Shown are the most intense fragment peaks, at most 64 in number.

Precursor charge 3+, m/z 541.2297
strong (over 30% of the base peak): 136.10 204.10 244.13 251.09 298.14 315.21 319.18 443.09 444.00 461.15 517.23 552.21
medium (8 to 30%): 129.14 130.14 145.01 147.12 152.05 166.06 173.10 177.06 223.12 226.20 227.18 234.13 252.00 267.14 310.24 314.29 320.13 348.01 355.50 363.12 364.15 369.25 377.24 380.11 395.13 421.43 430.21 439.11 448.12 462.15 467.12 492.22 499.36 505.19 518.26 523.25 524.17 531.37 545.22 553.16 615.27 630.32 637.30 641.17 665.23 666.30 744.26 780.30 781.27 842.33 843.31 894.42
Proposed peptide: LHEDGIDNLS[+79.9663]EDGK
How sure: 99%
PTMs: phosphorylation on S10
Calculated monoisotopic mass: 1620.6669 Da
Error: +0.3 ppm
Explained intensity: 33%
Backbone bonds with an ion: 11 of 13
Taxon: Mus musculus
Fragment assignments: 147.12 = y1+; 204.10 = y2+; 223.12 = a2+; 251.09 = b2+; 319.18 = y3+; 380.11 = b3+; 430.21 = y4-H2O+ or y8-H3PO4++; 448.12 = y4+; 517.23 = y5-H3PO4+; 518.26 = y5-H3PO4+ 13C; 552.21 = b5+; 553.16 = b5+ 13C; 615.27 = y5+; 630.32 = y6-H3PO4+; 637.30 = a6+ or y12-H3PO4++; 665.23 = b6+; 666.30 = b6+ 13C; 780.30 = b7+; 842.33 = y7+; 843.31 = y7+ 13C; 894.42 = b8+

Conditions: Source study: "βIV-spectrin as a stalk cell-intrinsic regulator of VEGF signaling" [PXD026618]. Derived from Mus musculus. Experimental condition: material: endothelial cells; extract: phosphopeptide enrichment, TiO2. Analysis was carried out on Orbitrap Fusion Lumos. Fragment masses are of low resolution, good to about 0.5 m/z.